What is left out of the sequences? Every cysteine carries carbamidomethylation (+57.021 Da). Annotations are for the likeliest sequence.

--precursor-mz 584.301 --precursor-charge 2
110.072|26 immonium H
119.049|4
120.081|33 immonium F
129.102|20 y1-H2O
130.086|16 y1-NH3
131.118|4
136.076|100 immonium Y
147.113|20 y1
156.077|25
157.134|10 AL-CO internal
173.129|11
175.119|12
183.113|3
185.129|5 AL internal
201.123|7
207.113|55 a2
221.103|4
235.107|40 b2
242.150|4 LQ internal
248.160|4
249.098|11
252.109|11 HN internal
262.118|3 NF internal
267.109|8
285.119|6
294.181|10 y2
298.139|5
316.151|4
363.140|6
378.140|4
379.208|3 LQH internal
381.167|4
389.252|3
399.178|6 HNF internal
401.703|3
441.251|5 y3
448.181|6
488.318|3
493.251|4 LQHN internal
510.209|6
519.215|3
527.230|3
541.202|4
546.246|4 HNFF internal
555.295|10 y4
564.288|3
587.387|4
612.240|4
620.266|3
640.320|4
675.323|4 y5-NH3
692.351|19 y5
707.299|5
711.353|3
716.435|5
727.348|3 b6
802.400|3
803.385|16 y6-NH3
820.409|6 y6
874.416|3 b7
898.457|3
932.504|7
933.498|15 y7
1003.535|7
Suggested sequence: YALQHNFFK
P(correct): 0.99
Mods: none
Bond coverage: 7 of 8
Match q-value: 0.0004
Observed mass: 1166.587 Da
Peptide ends: one end was not made by the enzyme

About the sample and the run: The study covers Spodoptera frugiperda and Trichoplusia ni. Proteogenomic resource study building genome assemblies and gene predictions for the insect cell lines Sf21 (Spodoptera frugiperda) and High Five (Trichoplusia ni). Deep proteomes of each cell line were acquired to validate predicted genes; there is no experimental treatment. Conditions of this sample: strain: Sf21; material: cells; extract: tryptic peptides, high pH reversed-phase prefractionated; method: MaxQuant Andromeda peak list, HCD FTMS. The peptides come from proteins digested with trypsin. Multiply charged fragments may be listed at their singly charged m/z, since the data were charge-deconvoluted.